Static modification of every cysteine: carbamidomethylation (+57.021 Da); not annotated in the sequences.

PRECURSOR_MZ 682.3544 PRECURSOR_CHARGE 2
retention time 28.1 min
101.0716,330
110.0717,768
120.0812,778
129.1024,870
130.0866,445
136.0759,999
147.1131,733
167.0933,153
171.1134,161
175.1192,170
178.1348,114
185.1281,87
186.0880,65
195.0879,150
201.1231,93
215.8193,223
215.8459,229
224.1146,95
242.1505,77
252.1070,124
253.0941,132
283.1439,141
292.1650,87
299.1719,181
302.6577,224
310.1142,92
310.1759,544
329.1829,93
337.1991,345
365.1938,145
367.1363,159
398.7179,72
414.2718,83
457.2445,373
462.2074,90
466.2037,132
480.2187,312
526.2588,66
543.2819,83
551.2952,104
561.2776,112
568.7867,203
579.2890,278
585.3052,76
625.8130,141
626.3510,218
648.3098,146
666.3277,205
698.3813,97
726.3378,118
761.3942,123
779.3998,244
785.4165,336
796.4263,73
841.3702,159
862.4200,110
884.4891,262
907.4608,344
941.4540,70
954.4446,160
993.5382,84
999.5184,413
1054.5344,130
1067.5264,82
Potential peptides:
1. LGGHDVSLQFYK (0.99)
Modifications: none
Chemical formula: C63H94N16O18
Calculated monoisotopic mass: 1362.6932 Da
Cleavages seen: 11 of 11
From protein: Expressed protein (EmuJ_000745900, A0A068Y5Y0)
Observed mass: 1362.694 Da
Fragment annotation:
ion	m/z
y1	147.11
y2	310.18
y3	457.24
y4	585.31
y5	698.38
y6	785.42
y7	884.49
y8	999.52
y9^2+	568.79
y11^2+	625.81
b2	171.11
b4	365.19
b5	480.22
b6	579.29
b7	666.33
b8	779.40
b9	907.46
b10	1054.53
y1-18	129.10
y1-17	130.09
y2-18	292.17
b5-18	462.21
b6-18	561.28
b7-18	648.31
b8-18	761.39
a4	337.20
a6	551.30
int(GH-28)	167.09
int(GH)	195.09
int(SL)	201.12
int(LQ)	242.15
int(GGH)	252.11
int(HD)	253.09
int(GHD)	310.11
int(SLQ)	329.18
int(GGHD)	367.14
imm(Q)	101.07
imm(H)	110.07
imm(F)	120.08
imm(Y)	136.08

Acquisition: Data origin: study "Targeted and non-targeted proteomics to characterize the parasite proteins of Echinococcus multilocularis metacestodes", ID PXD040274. Organism: Echinococcus multilocularis. The study characterises the proteome of in vitro grown Echinococcus multilocularis metacestodes, comparing vesicle tissue, vesicle fluid and conditioned culture medium, plus vesicle fluid from infected mice, and uses targeted proteomics to follow uptake of HA-tagged antigen B subunits. Experimental condition: material: metacestode vesicle tissue; method: nanoLC C18, Q Exactive, data-dependent label-free. For digestion, trypsin was used. The spectra were recorded with HCD fragmentation.